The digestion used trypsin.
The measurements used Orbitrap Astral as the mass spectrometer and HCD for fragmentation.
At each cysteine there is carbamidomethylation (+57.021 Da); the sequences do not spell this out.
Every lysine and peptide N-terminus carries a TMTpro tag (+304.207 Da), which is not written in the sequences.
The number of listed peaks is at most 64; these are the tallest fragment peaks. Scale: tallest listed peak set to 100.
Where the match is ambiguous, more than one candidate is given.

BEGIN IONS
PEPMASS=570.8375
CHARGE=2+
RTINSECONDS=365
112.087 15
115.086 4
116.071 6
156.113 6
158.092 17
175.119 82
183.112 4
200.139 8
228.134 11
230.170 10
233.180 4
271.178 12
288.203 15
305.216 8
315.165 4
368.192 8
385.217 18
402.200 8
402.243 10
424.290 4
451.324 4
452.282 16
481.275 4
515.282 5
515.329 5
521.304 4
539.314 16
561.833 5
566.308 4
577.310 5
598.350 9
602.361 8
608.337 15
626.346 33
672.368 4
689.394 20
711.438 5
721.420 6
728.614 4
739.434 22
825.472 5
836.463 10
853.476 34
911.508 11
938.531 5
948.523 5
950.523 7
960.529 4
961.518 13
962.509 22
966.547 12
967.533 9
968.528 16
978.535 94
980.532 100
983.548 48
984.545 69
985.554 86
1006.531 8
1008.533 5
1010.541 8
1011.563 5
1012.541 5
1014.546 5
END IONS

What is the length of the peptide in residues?
It has 7 residues.

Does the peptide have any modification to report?
None.

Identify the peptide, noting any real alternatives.
FSSLNLR
Est. probability: 99%

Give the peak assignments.
* 112.087 = immonium R-17
* 158.092 = y1-17
* 175.119 = y1
* 271.178 = y2-17
* 288.203 = y2
* 305.216 = whole tag
* 315.165 = internal SLN
* 385.217 = y3-17
* 402.200 = internal SSLN
* 402.243 = y3
* 424.290 = a1
* 452.282 = b1
* 515.329 = y4
* 521.304 = b2-18
* 539.314 = b2
* 561.833 = precursor-18(2+)
* 598.350 = a3
* 602.361 = y5
* 608.337 = b3-18
* 626.346 = b3
* 672.368 = y6-17
* 689.394 = y6
* 711.438 = a4
* 721.420 = b4-18
* 739.434 = b4
* 825.472 = a5
* 853.476 = b5

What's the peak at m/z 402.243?
m/z 402.243 is labelled y3, which refers to the last 3 residues (NLR), charge 1+.

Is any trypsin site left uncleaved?
None were missed.

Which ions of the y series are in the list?
y1, y2, y3, y4, y5 and y6.

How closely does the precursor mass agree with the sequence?
Taking 570.8385 as the calculated m/z, the error equals -1.7 ppm.